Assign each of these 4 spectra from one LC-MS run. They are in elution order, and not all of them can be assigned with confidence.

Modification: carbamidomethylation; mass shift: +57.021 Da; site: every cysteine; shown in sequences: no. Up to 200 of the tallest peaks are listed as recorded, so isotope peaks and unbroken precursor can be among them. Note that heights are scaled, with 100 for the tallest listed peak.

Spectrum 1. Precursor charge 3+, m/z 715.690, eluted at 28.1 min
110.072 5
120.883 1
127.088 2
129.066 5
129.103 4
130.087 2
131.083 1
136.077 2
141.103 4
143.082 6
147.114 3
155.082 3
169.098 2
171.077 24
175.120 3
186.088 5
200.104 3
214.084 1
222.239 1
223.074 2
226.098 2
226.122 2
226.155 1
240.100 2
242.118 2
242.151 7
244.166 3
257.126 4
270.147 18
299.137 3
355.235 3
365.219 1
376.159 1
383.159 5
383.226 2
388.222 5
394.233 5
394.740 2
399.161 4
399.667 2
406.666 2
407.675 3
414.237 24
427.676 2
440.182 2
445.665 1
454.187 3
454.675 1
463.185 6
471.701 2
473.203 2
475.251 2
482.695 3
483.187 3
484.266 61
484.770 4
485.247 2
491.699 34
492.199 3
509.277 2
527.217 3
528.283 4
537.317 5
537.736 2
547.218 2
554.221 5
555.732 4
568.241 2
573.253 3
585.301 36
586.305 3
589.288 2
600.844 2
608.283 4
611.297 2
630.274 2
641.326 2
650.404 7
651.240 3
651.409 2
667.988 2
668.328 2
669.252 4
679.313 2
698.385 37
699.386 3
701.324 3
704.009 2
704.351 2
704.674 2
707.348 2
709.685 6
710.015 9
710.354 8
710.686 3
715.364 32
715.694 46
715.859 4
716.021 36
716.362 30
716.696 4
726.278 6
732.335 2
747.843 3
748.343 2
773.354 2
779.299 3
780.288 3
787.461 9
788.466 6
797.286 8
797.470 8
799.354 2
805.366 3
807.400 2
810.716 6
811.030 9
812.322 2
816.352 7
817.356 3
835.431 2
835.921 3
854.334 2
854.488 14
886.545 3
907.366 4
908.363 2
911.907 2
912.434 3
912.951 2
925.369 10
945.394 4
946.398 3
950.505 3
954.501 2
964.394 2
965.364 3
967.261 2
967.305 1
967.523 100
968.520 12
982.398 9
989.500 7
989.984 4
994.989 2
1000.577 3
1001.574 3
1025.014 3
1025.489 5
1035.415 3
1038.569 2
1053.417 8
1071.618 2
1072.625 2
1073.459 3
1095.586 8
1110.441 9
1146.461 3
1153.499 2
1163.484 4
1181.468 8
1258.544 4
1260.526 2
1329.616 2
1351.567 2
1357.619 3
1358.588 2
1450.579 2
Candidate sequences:
- RQAEESDEQANVHLSKFR with an M+1 precursor (0.90)
Peak annotations: 110.07 is imm. H, 175.12 is y1, 299.14 is b5-NH3^2, 394.23 is y6^2, 473.20 is b8^2, 485.25 is b4, 537.32 is y4, 650.40 is y5, 651.41 is y5 iso1, 679.31 is b12^2, 701.32 is b6, 709.69 is p-NH3^3, 710.02 is p-NH3^3 iso1, 710.35 is p-NH3^3 iso2, 710.69 is p-NH3^3 iso3, 715.36 is p^3, 715.69 is p^3 iso1, 747.84 is b13^2, 748.34 is b13^2 iso1, 787.46 is y6, 788.47 is y6 iso1, 816.35 is b7, 817.36 is b7 iso1, 886.55 is y7, 945.39 is b8, 946.40 is b8 iso1, 1000.58 is y8, 1001.57 is y8 iso1, 1071.62 is y9, 1072.63 is y9 iso1, 1073.46 is b9, 1258.54 is b11, 1329.62 is a12, 1357.62 is b12

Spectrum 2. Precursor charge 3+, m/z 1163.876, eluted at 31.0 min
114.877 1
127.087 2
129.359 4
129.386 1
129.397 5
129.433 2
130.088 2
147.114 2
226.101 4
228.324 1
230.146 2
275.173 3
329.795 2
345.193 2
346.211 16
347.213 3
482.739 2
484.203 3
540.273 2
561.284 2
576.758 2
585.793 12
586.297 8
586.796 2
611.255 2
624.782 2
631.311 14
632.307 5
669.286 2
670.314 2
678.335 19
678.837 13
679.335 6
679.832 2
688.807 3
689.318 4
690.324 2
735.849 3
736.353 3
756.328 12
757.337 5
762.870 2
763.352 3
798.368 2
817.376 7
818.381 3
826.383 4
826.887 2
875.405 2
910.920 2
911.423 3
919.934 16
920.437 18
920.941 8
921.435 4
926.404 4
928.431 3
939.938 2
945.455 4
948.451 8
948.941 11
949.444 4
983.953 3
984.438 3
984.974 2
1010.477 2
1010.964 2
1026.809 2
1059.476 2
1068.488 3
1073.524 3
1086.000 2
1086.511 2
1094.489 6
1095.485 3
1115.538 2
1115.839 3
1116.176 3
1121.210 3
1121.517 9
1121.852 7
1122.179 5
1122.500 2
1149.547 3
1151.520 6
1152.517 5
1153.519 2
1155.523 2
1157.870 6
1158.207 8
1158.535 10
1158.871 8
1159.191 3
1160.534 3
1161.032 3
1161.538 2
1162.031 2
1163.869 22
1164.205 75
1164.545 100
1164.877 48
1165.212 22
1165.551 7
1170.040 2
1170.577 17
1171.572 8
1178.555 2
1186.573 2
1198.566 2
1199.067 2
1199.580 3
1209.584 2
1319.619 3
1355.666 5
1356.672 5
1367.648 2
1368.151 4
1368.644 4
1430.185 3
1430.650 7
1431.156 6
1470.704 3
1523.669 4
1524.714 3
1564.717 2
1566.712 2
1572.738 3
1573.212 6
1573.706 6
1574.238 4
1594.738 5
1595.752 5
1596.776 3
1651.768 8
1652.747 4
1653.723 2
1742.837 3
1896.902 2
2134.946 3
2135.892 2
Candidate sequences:
- GAP[Oxidation]GDRGEP[Oxidation]GPAGPAGFAGPP[Oxidation]GTDGQPGAKGEP[Oxidation]GDAGAK (0.70)
Peak annotations: 130.09 is y1-NH3, 147.11 is y1, 275.17 is y3, 346.21 is y4, 347.21 is y4 iso1, 585.79 is y13^2, 586.30 is y13^2 iso1, 586.80 is y13^2 iso2, 624.78 is b14^2, 631.31 is y7, 678.34 is y15^2, 678.84 is y15^2 iso1, 679.34 is y15^2 iso2, 679.83 is y15^2 iso3, 688.81 is b16^2, 735.85 is y16^2, 736.35 is y16^2 iso1, 756.33 is b8, 757.34 is b8 iso1, 817.38 is y9, 818.38 is y9 iso1, 826.38 is b19^2, 826.89 is b19^2 iso1, 910.92 is y20-H2O^2, 911.42 is y20-NH3^2, 919.93 is y20^2, 920.44 is y20^2 iso1, 920.94 is y20^2 iso2, 921.44 is y20^2 iso3, 926.40 is b10, 928.43 is y10-NH3, 939.94 is y21-NH3^2, 945.46 is y10, 948.45 is y21^2, 983.95 is y22^2, 1010.48 is b23^2, 1059.48 is b24-NH3^2, 1073.52 is y12, 1086.00 is y24^2, 1086.51 is y24^2 iso1, 1094.49 is b12, 1095.49 is b12 iso1, 1121.52 is y25^2, 1151.52 is b13, 1152.52 is b13 iso1, 1153.52 is b13 iso2, 1157.87 is p-H2O^3, 1158.21 is p-H2O^3 iso1, 1158.54 is p-H2O^3 iso2, 1158.87 is p-H2O^3 iso3, 1160.53 is b26^2, 1161.03 is b26^2 iso1, 1161.54 is b26^2 iso2, 1162.03 is b26^2 iso3, 1163.87 is p^3, 1164.21 is p^3 iso1, 1164.55 is p^3 iso2, 1164.88 is p^3 iso3, 1170.04 is y26^2, 1170.58 is y13, 1171.57 is y13 iso1, 1198.57 is y27^2, 1199.07 is y27^2 iso1, 1319.62 is b15, 1355.67 is y15, 1356.67 is y15 iso1, 1367.65 is y31^2, 1368.15 is y31^2 iso1, 1368.64 is y31^2 iso2, 1430.19 is b32^2, 1470.70 is y16, 1523.67 is b17, 1572.74 is b35^2, 1594.74 is b18, 1595.75 is b18 iso1, 1651.77 is b19, 2134.95 is b24

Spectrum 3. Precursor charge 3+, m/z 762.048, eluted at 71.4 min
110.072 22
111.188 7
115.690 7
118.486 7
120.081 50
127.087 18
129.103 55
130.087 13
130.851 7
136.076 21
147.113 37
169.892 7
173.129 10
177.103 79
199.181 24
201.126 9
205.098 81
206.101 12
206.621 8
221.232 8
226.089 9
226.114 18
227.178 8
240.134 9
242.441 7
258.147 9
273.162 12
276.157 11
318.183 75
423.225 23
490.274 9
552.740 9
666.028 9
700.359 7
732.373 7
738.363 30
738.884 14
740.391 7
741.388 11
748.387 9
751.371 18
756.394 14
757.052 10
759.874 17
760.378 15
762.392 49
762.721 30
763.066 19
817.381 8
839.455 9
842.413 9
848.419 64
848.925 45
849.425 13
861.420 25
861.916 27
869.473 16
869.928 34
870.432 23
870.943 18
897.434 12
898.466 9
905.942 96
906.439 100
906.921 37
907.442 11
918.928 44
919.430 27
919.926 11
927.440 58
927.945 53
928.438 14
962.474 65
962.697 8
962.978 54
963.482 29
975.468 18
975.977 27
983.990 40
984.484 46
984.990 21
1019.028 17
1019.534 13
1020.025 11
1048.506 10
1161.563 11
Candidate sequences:
- GFLIDGYPREVK[Carbamyl]QGEEFEK (0.25)
Peak annotations: 120.08 is imm. F, 129.10 is y1-H2O, 130.09 is y1-NH3, 136.08 is imm. Y, 147.11 is y1, 177.10 is a2, 199.18 is int LI-CO, 205.10 is b2, 206.10 is b2 iso1, 227.18 is int LI, 258.15 is y2-H2O, 276.16 is y2, 318.18 is b3, 423.23 is y3, 751.37 is y12-NH3^2, 861.42 is y14-NH3^2, 861.92 is y14-NH3^2 iso1, 869.93 is y14^2, 870.43 is y14^2 iso1, 918.93 is y15-NH3^2, 919.43 is y15-NH3^2 iso1, 919.93 is y15-NH3^2 iso2, 927.44 is y15^2, 927.95 is y15^2 iso1, 975.47 is y16-NH3^2, 975.98 is y16-NH3^2 iso1, 983.99 is y16^2, 984.48 is y16^2 iso1, 984.99 is y16^2 iso2

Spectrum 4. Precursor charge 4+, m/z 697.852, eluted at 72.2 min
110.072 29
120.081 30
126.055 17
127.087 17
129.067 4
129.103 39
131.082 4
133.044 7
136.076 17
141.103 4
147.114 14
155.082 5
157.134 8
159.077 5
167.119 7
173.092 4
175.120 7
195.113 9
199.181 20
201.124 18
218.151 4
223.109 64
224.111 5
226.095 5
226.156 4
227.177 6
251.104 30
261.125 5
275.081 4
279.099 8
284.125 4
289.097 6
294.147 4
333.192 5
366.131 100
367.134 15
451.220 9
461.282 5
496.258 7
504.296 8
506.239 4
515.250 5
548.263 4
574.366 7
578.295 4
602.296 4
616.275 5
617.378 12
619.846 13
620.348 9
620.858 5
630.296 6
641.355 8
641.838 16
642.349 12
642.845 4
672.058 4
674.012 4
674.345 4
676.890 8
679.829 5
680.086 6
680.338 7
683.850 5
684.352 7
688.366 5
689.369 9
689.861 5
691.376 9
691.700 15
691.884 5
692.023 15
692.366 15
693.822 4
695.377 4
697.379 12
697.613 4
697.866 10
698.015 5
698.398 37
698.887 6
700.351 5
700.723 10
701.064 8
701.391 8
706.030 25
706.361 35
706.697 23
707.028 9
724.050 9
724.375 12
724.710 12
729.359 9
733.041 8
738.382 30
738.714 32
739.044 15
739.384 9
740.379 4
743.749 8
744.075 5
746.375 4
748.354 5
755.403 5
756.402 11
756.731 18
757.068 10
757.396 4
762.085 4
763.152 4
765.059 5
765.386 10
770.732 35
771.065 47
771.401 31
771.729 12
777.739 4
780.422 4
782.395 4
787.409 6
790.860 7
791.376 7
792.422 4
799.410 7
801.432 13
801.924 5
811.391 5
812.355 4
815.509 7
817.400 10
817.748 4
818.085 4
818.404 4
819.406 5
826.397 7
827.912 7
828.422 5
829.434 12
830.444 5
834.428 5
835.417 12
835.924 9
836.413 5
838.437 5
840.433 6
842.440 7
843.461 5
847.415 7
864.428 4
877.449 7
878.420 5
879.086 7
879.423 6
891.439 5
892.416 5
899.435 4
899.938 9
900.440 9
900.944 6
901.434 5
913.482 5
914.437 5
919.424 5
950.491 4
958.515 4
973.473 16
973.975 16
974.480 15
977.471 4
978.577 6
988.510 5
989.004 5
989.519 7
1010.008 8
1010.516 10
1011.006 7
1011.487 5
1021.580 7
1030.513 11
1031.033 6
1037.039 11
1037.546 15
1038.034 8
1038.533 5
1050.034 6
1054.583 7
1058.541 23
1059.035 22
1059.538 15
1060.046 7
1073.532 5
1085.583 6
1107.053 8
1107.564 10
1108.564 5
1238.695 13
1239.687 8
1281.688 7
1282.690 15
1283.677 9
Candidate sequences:
- LIEGGCVIFECQVGGNPKPHVYWK with an M+1 precursor (0.99)
Peak annotations: 110.07 is imm. H, 120.08 is imm. F, 129.10 is y1-H2O, 133.04 is imm. C(cam), 136.08 is imm. Y, 147.11 is y1, 199.18 is a2, 227.18 is b2, 275.08 is int GGC, 333.19 is y2, 496.26 is y3, 578.30 is y4-NH3, 602.30 is a6, 630.30 is b6, 641.84 is y11^2, 691.38 is y12^2, 691.88 is y12^2 iso1, 729.36 is b7, 755.40 is y13^2, 811.39 is y21^3, 829.43 is y6, 830.44 is y6 iso1, 835.42 is y14^2, 835.92 is y14^2 iso1, 842.44 is b8, 891.44 is y15-NH3^2, 899.94 is y15^2, 900.44 is y15^2 iso1, 900.94 is y15^2 iso2, 973.47 is y16^2, 973.98 is y16^2 iso1, 974.48 is y16^2 iso2, 989.52 is b9, 1054.58 is y8, 1282.69 is y11

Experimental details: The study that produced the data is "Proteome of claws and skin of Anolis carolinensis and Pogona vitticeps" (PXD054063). Species listed for the study: Anolis carolinensis and Pogona vitticeps. The study tests whether genes linked to claws (hair keratin homologs and epidermal differentiation complex genes EDYM1 and EDCCs) are expressed as proteins in lizard claws. Claws or claw-bearing toes and skin of the green anole and bearded dragon were compared by shotgun proteomics. Tissue lysed in urea/thiourea/CHAPSO/DTT at 70 °C, homogenized, reduced, alkylated, SP3 bead cleanup, trypsin/LysC digestion, SPE; nano-LC Ultimate 3000 with Orbitrap Exploris 480 and FAIMS. The sample: material: back skin. The protein sample was treated with trypsin for digestion. Spectra were acquired by HCD fragmentation; the instrument was Orbitrap Exploris 480.